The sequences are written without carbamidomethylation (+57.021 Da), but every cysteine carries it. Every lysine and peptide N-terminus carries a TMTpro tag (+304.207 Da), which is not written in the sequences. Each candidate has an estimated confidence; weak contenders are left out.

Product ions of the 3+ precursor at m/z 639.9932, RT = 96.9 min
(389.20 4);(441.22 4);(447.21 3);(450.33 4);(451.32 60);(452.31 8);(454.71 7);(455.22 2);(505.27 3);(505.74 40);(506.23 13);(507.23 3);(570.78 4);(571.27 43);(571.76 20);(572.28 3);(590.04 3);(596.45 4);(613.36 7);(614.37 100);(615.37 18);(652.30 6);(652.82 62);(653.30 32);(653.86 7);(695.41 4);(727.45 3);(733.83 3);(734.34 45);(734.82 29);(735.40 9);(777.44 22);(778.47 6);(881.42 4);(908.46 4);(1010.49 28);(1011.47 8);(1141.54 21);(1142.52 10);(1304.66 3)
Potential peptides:
1. GAFDWEMYYK, very high
Theoretical neutral mass: 1916.9628 Da
Error: -2.6 ppm
Bond coverage: 6 of 9
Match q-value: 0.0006
Observed mass: 1916.958 Da
Residues the ladder does not order: G1-D4
Fragment annotation:
389.20,y3++
441.22,b5++
451.32,y1+
452.31,y1+ 13C
454.71,y4++
505.74,b6++
571.27,b7++
596.45,y2-H2O+
614.37,y2+
615.37,y2+ 13C
652.82,b8++
695.41,b4+
734.34,b9++
777.44,y3+
778.47,y3+ 13C
881.42,b5+
908.46,y4+
1010.49,b6+
1011.47,b6+ 13C
1141.54,b7+
1142.52,b7+ 13C
1304.66,b8+

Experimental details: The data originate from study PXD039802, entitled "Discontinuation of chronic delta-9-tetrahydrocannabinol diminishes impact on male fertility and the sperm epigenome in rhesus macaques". Species of origin: Macaca mulatta. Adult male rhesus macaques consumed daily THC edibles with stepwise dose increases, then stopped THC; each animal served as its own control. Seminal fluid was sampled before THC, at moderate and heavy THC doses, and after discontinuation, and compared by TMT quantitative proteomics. Seminal fluid proteins digested on S-Trap micro with trypsin, labelled with TMTpro 18-plex in two plexes with pooled references; 2D reversed-phase fractionation (20 fractions), 140-min LC, Orbitrap Fusion SPS-MS3. Sample details: run type: fraction series; material: seminal fluid; mixed conditions: pre-THC, moderate THC, heavy THC and post-discontinuation samples plus pooled reference. The digest was prepared with trypsin. The measurements were made on Orbitrap Fusion. Fragment m/z values are accurate only to about 0.5.